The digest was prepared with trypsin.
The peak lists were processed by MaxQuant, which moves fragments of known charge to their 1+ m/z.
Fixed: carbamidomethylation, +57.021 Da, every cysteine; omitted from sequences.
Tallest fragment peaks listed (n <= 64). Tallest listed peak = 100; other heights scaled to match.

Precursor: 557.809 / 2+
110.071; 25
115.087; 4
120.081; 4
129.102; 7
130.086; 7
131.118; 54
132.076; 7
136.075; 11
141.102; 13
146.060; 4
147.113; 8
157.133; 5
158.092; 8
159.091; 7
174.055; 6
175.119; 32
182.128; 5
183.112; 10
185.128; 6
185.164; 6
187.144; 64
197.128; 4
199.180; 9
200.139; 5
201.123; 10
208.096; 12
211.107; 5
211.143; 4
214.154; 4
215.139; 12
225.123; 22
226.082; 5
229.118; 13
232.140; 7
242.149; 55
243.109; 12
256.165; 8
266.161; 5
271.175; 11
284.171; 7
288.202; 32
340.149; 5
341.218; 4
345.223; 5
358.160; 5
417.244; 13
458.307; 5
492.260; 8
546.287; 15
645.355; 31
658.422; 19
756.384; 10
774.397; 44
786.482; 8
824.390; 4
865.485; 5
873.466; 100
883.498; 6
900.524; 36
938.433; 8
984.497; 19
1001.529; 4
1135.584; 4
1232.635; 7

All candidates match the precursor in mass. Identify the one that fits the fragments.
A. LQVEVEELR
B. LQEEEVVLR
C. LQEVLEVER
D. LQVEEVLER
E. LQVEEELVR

Pick A, LQVEVEELR. Looking at matched b and y ions, we get 10 for A, 5 for B, 5 for C, 8 for D and 7 for E.

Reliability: 99%
Assigned peaks: 158.092 = y1-17 | 175.119 = y1 | 201.123 = VE-28 internal | 211.107 = VE-18 internal | 214.154 = a2 | 225.123 = b2-17 | 229.118 = VE internal | 242.149 = b2 | 271.175 = y2-17 | 288.202 = y2 | 340.149 = EVE-18 internal | 341.218 = b3 | 358.160 = EVE internal | 417.244 = y3 | 492.260 = y8-18(2+) | 546.287 = y4 | 645.355 = y5 | 756.384 = y6-18 | 774.397 = y6 | 873.466 = y7 | 984.497 = y8-17 | 1001.529 = y8